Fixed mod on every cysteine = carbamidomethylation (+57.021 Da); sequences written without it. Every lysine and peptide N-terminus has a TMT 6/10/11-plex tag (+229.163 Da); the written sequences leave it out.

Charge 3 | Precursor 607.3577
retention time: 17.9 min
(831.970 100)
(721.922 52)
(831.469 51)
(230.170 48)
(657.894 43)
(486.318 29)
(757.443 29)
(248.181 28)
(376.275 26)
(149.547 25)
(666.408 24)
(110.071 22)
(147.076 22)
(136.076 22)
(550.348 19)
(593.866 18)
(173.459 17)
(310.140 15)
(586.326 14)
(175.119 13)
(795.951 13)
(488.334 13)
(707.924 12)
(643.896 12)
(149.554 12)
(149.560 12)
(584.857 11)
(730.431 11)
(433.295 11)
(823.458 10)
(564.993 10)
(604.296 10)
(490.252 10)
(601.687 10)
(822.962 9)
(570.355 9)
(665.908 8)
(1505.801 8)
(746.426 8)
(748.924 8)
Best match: MENPKGESLK
Posterior probability: 0.90
Formula: C71[13C]12H141N16[15N]3O23S
Calculated mass: 1819.0482 Da
Share of listed intensity explained: 20%
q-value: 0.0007
Protein: Immunity-related GTPase family Q protein (IRGQ, Q8WZA9)
Residues whose order the peaks leave open: P4-L9
Fragment matches:
376.275 y1+ +K
665.908 y8++
730.431 y9++ +E
490.252 b2+ +ME
604.296 b3+ +N
721.922 y9-NH3++
230.170 cleaved tag

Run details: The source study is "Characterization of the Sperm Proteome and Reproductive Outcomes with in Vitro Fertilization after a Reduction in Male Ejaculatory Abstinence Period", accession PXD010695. Species: Homo sapiens. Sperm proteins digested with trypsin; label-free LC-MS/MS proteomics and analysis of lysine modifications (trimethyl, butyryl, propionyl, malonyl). Sample conditions: material: sperm from semen; clinical group: normal. The digest was prepared with trypsin. The instrument in this experiment was Orbitrap Fusion; ions were fragmented by HCD.